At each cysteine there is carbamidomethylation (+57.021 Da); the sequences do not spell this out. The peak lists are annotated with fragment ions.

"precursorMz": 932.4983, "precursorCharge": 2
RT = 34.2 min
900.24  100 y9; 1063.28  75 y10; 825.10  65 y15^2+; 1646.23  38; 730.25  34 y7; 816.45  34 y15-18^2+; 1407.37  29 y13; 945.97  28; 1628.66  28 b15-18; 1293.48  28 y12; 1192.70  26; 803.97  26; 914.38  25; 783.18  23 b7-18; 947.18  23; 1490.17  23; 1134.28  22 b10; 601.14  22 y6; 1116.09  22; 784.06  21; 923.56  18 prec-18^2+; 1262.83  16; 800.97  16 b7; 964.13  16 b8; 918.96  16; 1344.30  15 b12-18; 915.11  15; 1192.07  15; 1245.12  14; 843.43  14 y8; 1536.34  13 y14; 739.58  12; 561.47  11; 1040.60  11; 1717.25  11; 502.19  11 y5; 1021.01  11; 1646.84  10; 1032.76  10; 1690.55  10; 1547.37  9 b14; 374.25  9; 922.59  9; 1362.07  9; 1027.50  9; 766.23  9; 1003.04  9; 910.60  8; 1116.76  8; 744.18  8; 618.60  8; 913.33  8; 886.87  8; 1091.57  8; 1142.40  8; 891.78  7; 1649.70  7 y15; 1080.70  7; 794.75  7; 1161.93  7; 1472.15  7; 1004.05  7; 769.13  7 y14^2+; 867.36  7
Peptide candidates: {"TILENTEYGLEVQGVAK": "very strong, 99%"}
Molecular formula: C82H134N20O29 | Mass error: +10.4 ppm | Bonds covered: 11 of 16 | Order not shown by the fragments: T1-I2, T6-E7, Q13-G14, V15-K17

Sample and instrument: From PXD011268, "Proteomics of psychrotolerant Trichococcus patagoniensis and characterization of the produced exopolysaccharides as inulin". Derived from Trichococcus patagoniensis. Experimental condition: strain: DSM 18806T; material: cells; treatment: growth at 0 °C; extract: French press lysate, in-gel tryptic digest; fraction: gel slice c. Proteolysis was carried out with trypsin. Instrument: LTQ Orbitrap (fragmentation by CID). Fragments were measured at unit resolution, so match them within 0.5 m/z.